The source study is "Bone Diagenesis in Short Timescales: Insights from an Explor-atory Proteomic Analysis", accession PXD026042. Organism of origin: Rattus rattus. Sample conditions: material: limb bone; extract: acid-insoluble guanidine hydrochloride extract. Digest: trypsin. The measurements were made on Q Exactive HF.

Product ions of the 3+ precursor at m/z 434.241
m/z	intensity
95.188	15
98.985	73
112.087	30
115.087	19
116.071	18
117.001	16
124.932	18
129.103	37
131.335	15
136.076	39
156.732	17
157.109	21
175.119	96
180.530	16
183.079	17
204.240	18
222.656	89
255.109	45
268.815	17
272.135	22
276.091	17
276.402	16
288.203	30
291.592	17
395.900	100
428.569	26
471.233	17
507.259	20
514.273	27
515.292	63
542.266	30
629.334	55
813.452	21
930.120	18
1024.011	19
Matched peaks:
- 175.119: y(1) +R
- 288.203: y(2) +I
- 222.656: y(3)^2 +R
- 515.292: y(9)^2
- 395.900: y(10)^3 +R
- 272.135: b(2) +DR
- 471.233: b(4) +AQ
- 542.266: b(5) +A
- 507.259: b(9)^2
- 157.109: y(1)-H2O
- 629.334: y(5)-NH3
- 813.452: y(7)-NH3
- 255.109: b(2)-NH3
- 514.273: a(5)
- 428.569: precursor-NH3^3
- 112.087: immonium R-NH3
Suggested sequence: DRAQALSDRIR (prob. 99%)
Elemental formula: C52H93N21O18
Calculated mass: 1299.7007 Da
Measured neutral mass: 1299.701 Da